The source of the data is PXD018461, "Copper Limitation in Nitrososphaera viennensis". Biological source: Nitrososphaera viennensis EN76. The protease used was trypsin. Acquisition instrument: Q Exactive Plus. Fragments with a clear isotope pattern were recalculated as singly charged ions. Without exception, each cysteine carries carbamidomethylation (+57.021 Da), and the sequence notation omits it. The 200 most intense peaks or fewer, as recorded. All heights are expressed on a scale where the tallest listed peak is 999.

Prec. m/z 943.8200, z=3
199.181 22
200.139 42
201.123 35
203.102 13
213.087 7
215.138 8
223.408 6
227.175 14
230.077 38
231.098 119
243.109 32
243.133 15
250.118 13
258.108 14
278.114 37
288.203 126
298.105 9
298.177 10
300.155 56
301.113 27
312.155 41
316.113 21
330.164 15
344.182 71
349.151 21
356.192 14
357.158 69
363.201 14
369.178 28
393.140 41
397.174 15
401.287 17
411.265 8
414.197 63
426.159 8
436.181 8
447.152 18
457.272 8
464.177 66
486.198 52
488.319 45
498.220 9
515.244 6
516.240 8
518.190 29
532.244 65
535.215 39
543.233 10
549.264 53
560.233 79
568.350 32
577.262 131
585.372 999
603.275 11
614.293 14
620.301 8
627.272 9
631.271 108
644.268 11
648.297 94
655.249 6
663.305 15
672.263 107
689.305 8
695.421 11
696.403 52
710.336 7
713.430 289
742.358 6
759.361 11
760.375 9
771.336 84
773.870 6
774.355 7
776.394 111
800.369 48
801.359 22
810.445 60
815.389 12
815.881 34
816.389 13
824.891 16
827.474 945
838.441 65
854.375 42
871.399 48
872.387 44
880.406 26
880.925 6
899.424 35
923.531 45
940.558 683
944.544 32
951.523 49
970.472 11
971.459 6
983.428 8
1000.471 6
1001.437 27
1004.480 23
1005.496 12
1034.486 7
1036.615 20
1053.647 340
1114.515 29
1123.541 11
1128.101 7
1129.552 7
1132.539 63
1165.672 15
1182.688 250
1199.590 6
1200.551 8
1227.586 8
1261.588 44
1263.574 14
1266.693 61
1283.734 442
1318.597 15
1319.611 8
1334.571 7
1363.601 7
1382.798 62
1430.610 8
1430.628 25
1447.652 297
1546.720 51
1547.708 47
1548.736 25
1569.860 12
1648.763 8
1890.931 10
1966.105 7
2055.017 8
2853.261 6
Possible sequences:
1) LADNYAKPMQEGEVTELLNQPSILR: secure, 99%
Elemental formula: C123H201N33O41S
Precursor mass error: +0.1 ppm
Intensity explained: 83%
Bond coverage: 19 of 24
Species: Nitrososphaera viennensis
Ions assigned:
288.20: y(2)
401.29: y(3)
488.32: y(4)
585.37: y(5)
713.43: y(6)
827.47: y(7)
940.56: y(8)
1053.65: y(9)
1182.69: y(10)
1283.73: y(11)
1382.80: y(12)
300.16: b(3)
414.20: b(4)
577.26: b(5)
648.30: b(6)
776.39: b(7)
1004.48: b(9)
1132.54: b(10)
1261.59: b(11)
1447.65: b(13)
1546.72: b(14)
773.87: b(14)(2+)
568.35: y(5)-NH3
695.42: y(6)-H2O
696.40: y(6)-NH3
810.45: y(7)-NH3
923.53: y(8)-NH3
1036.62: y(9)-NH3
397.17: b(4)-NH3
560.23: b(5)-NH3
631.27: b(6)-NH3
759.36: b(7)-NH3
1430.63: b(13)-NH3
815.39: b(15)-H2O(2+)
815.88: b(15)-NH3(2+)
549.26: a(5)
620.30: a(6)
199.18: internal LL-CO
200.14: internal AK
201.12: internal VT
203.10: internal TE-CO
213.09: internal TE-H2O
215.14: internal EL-CO
227.18: internal LL
230.08: internal DN
231.10: internal TE
243.11: internal NQ
243.13: internal EL
250.12: internal NY-CO
258.11: internal QE
278.11: internal NY
298.11: internal EGE-H2O
298.18: internal PSI
301.11: internal ADN
312.16: internal EVT-H2O
316.11: internal EGE
330.16: internal EVT
344.18: internal TEL
349.15: internal NYA
356.19: internal LNQ
357.16: internal PMQ
363.20: internal YAK
393.14: internal DNY
464.18: internal ADNY
672.26: internal PMQEGE
816.39: b(15)-NH3(2+) M+1